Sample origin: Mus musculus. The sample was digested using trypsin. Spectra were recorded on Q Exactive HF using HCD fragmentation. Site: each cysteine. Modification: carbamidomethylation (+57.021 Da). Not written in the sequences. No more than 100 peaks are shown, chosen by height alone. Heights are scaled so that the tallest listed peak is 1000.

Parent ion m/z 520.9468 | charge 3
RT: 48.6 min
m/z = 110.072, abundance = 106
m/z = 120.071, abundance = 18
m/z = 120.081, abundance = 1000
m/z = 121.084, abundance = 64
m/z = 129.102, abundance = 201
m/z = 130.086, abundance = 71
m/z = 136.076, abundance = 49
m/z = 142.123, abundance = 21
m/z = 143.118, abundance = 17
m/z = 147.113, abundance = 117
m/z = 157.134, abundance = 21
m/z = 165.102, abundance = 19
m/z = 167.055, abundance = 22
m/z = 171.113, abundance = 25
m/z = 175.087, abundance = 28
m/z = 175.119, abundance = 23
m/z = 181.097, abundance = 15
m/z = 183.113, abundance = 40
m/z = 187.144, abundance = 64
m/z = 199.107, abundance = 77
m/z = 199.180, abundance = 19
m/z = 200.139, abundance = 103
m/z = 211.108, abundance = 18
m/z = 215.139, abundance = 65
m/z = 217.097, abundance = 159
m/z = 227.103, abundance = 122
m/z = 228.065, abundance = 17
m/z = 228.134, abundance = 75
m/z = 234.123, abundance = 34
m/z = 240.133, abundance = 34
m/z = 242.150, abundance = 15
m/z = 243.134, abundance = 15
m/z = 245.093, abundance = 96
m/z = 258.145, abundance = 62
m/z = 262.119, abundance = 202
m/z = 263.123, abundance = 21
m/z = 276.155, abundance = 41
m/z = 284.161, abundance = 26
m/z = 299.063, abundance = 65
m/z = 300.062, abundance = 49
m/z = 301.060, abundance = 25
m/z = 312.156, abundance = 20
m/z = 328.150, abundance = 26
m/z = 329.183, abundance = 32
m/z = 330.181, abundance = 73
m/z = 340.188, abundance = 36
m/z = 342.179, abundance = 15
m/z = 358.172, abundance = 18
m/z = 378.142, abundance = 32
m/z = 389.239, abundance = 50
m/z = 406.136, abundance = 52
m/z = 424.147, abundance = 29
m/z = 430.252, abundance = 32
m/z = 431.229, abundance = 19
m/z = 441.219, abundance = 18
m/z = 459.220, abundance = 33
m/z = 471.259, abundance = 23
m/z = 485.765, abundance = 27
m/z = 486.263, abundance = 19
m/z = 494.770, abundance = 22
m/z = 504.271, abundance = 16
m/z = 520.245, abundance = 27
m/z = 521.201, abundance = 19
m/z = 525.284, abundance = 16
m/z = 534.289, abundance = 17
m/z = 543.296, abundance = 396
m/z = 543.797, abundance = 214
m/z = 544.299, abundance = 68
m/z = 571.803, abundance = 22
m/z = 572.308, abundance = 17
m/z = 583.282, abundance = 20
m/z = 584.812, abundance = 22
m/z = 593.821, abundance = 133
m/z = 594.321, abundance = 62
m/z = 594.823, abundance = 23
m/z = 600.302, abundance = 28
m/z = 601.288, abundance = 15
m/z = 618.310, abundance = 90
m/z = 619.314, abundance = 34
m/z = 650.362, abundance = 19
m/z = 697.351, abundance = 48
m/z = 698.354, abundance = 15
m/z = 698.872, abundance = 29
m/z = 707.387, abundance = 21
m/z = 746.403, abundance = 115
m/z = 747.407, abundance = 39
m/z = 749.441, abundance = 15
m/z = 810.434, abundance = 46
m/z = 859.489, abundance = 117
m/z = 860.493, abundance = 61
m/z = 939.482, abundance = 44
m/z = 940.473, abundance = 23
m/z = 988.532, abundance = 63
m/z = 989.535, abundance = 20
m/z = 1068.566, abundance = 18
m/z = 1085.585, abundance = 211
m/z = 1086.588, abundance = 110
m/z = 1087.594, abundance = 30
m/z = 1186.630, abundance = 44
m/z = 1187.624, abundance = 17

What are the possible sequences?
FNITPEIKNDIEK
Match probability: 0.99
Also possible: -

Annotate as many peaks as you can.
120.081 -> immonium F, 121.084 -> immonium F 13C, 129.102 -> y1-H2O, 130.086 -> y1-NH3, 147.113 -> y1, 171.113 -> int. TP-CO, 181.097 -> int. TP-H2O, 187.144 -> int. IT-CO, 199.107 -> int. TP, 200.139 -> int. NI-CO, 215.139 -> int. IT, 227.103 -> int. PE, 228.134 -> int. NI, 234.123 -> a2, 243.134 -> int. EI, 245.093 -> b2-NH3, 258.145 -> y2-H2O, 262.119 -> b2, 263.123 -> b2 13C, 276.155 -> y2, 328.150 -> int. TPE, 329.183 -> int. NIT, 340.188 -> int. PEI, 358.172 -> int. KND, 389.239 -> y3, 430.252 -> y7(2+), 459.220 -> b4-NH3, 471.259 -> int. IKND, 485.765 -> y8-H2O(2+), 486.263 -> y8-H2O(2+) 13C, 494.770 -> y8(2+), 504.271 -> y4, 534.289 -> y9-H2O(2+), 543.296 -> y9(2+), 543.797 -> y9(2+) 13C, 544.299 -> y9(2+) 13C2, 584.812 -> y10-H2O(2+), 593.821 -> y10(2+), 594.321 -> y10(2+) 13C, 594.823 -> y10(2+) 13C2, 600.302 -> y5-H2O, 601.288 -> y5-NH3, 618.310 -> y5, 619.314 -> y5 13C, 650.362 -> y11(2+), 697.351 -> int. PEIKND, 698.354 -> int. PEIKND 13C, 707.387 -> y12(2+), 746.403 -> y6, 747.407 -> y6 13C, 859.489 -> y7, 860.493 -> y7 13C, 988.532 -> y8, 989.535 -> y8 13C, 1068.566 -> y9-NH3, 1085.585 -> y9, 1086.588 -> y9 13C, 1087.594 -> y9 13C2, 1186.630 -> y10, 1187.624 -> y10 13C

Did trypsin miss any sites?
Cleavage did not occur after K8; the total is 1.